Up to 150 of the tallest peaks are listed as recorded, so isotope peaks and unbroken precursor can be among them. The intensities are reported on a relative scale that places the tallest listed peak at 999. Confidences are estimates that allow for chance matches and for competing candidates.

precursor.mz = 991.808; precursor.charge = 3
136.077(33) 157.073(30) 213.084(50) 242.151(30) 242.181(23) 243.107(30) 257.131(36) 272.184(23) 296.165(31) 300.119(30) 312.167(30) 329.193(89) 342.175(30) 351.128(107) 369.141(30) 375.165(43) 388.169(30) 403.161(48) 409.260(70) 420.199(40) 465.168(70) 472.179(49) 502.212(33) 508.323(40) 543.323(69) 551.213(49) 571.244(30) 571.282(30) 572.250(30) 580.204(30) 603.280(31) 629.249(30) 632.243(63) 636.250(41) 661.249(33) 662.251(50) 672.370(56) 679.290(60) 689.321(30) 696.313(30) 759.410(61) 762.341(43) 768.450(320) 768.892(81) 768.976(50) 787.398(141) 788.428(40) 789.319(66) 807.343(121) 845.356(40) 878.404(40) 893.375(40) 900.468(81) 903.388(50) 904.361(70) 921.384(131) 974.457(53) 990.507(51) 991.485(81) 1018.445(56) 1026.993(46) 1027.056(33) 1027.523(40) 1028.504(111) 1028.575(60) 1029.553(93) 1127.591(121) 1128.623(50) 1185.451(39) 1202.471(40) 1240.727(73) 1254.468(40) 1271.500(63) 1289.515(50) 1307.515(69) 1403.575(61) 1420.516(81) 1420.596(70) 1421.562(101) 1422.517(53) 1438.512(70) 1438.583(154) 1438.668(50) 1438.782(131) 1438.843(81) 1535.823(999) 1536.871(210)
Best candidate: QQYC(cam)VQNPDSSMPPTLVQLDETLGPR
Confidence: 0.99
Lower-ranked matches: -
Mods: carbamidomethylation on C4 | Cleavages seen: 13 of 25 | Species: Opisthorchis viverrini
Identified fragments: 1535.823 -> y14+, 1438.583 -> b12+, 787.398 -> y7+, 921.384 -> b7+, 1438.782 -> y13+, 807.343 -> b6+, 1127.591 -> y10+, 1421.562 -> b12-NH3+, 329.193 -> y3+, 900.468 -> y8+, 904.361 -> b7-NH3+, 543.323 -> y5+, 1307.515 -> b11+, 789.319 -> b6-H2O+, 759.410 -> y14-H2O++, 679.290 -> b5+, 672.370 -> y6+, 1018.445 -> b8+, 662.251 -> b5-NH3+, 903.388 -> b7-H2O+, 1289.515 -> b11-H2O+, 403.161 -> b3-NH3+, 1202.471 -> b10-H2O+, 136.077 -> Imm-Y, 300.119 -> internal-PDS, 242.151 -> internal-QL, 243.107 -> internal-QN, 312.167 -> y3-NH3+, 342.175 -> internal-VQN

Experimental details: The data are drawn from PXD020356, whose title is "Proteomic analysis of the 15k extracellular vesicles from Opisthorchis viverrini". The sample analysed here came from Opisthorchis viverrini. 15k EVs trypsin-shaved for surface peptides; sonicated to release cargo; pellet solubilised in Triton X-100/SDS for membrane proteins; SDS-PAGE in-gel digestion; Zip-Tip desalting; nanoLC C18 3-40% acetonitrile gradient; TripleTOF 6600 positive-mode IDA. Experimental condition: material: extracellular vesicles pelleting at 15,000 g (microvesicles); extract: EV cargo (luminal) proteins. The sample was digested using trypsin. For these measurements the instrument was TripleTOF 6600.